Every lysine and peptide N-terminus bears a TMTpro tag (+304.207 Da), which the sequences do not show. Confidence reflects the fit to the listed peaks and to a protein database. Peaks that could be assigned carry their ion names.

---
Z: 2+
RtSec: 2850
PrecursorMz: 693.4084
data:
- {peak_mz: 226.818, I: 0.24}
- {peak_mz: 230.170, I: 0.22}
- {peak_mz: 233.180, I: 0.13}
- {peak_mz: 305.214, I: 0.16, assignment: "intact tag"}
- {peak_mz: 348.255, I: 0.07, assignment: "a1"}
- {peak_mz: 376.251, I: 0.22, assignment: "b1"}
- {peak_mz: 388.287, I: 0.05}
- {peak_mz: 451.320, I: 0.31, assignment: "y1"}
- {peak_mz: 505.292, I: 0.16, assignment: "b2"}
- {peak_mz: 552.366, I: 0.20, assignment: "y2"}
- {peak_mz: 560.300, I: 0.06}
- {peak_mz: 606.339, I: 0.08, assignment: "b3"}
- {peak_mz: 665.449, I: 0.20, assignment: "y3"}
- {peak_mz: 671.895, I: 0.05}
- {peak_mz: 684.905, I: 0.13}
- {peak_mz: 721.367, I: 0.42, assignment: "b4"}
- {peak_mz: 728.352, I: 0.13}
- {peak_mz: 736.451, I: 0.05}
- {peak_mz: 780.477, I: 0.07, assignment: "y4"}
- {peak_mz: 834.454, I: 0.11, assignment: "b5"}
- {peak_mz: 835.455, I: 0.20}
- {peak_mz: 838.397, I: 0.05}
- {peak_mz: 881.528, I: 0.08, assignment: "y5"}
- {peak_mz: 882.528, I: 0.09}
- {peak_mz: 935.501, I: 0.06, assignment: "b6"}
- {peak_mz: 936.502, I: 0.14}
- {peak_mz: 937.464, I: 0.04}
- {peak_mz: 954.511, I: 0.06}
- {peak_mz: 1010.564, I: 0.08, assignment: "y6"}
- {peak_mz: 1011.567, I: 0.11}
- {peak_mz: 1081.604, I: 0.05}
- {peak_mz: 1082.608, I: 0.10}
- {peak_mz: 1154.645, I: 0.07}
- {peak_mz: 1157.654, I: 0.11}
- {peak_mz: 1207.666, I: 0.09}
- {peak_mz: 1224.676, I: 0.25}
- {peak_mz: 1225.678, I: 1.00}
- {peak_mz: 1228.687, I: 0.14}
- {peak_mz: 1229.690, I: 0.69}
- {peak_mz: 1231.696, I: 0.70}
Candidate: AETDLTK (very strong)
Theoretical neutral mass: 1384.8059 Da; Precursor error: -2.6 ppm; Explained intensity: 31%; Bonds covered: 6 of 6; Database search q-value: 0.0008; Protein: Uncharacterized protein (Bd2212, Q6ML11); Residues: 507-513; Taxon: Bdellovibrio bacteriovorus; Precursor neutral mass: 1384.802 Da

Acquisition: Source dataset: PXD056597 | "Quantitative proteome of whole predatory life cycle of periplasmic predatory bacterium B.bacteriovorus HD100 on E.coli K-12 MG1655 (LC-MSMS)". Source species: Bdellovibrio bacteriovorus HD100. Conditions of this sample: strain: HD100 and K-12 MG1655; material: cell pellet; genotype: wild type; medium: Ca/HEPES buffer. Enzymatic digestion was performed using trypsin. Data acquired on Orbitrap Fusion Lumos.